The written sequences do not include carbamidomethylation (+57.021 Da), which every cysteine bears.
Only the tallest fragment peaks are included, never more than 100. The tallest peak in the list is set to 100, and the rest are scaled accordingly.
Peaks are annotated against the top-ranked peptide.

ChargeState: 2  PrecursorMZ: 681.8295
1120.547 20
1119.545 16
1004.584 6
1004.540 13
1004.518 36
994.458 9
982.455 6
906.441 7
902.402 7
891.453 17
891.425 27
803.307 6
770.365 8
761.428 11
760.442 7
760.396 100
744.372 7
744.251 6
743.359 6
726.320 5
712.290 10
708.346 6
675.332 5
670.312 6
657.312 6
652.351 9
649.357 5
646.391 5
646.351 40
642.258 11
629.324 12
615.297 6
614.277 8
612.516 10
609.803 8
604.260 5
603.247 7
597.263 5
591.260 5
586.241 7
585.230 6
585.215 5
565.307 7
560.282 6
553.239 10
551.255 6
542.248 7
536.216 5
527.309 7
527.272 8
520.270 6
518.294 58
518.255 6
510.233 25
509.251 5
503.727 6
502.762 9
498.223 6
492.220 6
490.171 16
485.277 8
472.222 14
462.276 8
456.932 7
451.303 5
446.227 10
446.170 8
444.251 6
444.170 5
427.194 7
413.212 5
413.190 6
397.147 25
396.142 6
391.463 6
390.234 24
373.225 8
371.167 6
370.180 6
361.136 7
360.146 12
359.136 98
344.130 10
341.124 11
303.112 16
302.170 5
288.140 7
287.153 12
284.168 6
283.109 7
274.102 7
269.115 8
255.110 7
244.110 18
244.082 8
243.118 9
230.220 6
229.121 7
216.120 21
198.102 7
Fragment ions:
390.234	y4+
518.294	y6+ +GA
646.351	y7+ +Q
760.396	y8+ +N
891.425	y9+ +M
446.227	y9++
1004.518	y10+ +L
502.762	y10++
1119.545	y11+ +N(deam)
560.282	y11++
244.110	b2+ +GW
359.136	b3+ +N(deam)
472.222	b4+ +L
444.251	y5-NH3+
629.324	y7-NH3+
743.359	y8-NH3+
341.124	b3-H2O+
586.241	b5-NH3+
229.121	internal N(deam)L
371.167	internal NQGA
1120.547	y11+ isotope
Plausible peptides:
- GWN(deam)LMNQGASGVK (high)
PTMs: deamidation on N3; Formula: C58H91N17O19S; Precursor error: +3.4 ppm; Matched intensity: 46%; Bond coverage: 7 of 12; Stretches of unproven order: G1-W2, G8-A9, S10-K13

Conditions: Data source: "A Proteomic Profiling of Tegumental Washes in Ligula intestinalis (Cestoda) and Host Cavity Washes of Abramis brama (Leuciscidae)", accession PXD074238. The study characterises the host–parasite interface between Ligula intestinalis plerocercoids and their fish host, the common bream. Proteomes of tegumental washes from the parasite surface and of body cavity washes from infected and uninfected bream were compared, with each sample run in duplicate. Sample details: extract: PBS wash with protease inhibitors. Protease for the digest: trypsin. Instrument = timsTOF Pro.